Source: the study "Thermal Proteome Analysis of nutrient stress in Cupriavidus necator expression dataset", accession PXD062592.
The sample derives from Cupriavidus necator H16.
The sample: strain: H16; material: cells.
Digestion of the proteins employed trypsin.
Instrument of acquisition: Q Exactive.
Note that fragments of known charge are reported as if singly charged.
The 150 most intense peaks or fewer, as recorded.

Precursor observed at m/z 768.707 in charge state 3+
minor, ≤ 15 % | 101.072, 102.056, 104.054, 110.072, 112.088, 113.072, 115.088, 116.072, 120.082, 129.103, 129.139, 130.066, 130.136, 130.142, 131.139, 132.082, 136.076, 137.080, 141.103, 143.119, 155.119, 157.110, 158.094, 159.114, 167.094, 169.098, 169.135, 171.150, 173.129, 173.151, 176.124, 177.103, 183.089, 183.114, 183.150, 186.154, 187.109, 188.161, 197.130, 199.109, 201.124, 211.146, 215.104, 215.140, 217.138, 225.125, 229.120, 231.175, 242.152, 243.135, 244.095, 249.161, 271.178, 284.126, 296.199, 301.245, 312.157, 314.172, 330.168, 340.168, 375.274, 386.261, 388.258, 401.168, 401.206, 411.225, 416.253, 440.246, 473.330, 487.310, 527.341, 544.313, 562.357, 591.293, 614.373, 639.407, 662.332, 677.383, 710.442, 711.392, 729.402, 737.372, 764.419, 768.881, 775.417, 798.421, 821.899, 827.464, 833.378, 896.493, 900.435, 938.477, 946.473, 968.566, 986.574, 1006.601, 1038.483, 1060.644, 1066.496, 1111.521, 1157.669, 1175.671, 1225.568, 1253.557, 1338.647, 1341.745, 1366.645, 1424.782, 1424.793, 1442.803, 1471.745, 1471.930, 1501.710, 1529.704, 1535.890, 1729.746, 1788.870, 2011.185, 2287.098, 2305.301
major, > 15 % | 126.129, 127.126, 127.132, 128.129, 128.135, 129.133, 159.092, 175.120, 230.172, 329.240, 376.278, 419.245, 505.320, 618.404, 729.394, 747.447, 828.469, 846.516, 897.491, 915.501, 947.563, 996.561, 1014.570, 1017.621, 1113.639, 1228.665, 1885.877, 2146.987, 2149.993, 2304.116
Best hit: not identified
Neutral mass: 2303.099 Da